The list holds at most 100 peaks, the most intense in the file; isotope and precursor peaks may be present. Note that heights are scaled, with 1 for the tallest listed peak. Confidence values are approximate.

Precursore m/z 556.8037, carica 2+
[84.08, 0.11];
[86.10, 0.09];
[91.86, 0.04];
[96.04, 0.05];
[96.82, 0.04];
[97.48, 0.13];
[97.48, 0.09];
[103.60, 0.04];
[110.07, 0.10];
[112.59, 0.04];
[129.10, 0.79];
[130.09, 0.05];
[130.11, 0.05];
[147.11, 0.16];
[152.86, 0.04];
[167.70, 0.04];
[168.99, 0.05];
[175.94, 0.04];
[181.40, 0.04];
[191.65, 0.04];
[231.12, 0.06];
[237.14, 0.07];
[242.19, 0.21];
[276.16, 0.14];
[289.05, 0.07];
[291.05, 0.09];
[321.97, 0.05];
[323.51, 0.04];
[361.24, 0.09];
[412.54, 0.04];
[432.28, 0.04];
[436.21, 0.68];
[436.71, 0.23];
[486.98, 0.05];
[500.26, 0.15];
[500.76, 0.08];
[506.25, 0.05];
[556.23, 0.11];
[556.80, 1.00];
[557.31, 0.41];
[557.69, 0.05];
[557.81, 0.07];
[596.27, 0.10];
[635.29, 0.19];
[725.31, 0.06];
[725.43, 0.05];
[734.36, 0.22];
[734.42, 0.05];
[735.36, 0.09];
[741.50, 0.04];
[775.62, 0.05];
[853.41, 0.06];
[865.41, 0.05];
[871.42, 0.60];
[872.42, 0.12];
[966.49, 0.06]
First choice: LKHVETEEK
Conf.: confident
Next best: none found
Modified residues: none | Elemental formula: C48H81N13O17 | Error: +4.9 ppm | Explained intensity: 78% | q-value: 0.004 | Observed mass: 1111.593 Da | Order taken from the database: T6-E7
Interpreted peaks:
147.11: y1
276.16: y2
506.25: y4
635.29: y5
734.36: y6
871.42: y7
436.21: y7^2
500.26: y8^2
242.19: b2
966.49: b8
129.10: y1-H2O
130.09: y1-NH3
853.41: y7-H2O
361.24: b3-H2O
556.80: precursor^2
237.14: int. HV
84.08: K-NH3 immonium
86.10: L/I immonium
110.07: H immonium
130.11: y1-H2O 13C
436.71: y7^2 13C
500.76: y8^2 13C
557.31: precursor^2 13C
557.81: precursor^2 13C2
735.36: y6 13C
872.42: y7 13C

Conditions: The sample: organism: Montipora capitata; material: skeletal matrix; treatment: non-bleached. The sample was digested using trypsin. Peptides were fragmented with HCD and the spectra were recorded on Q Exactive.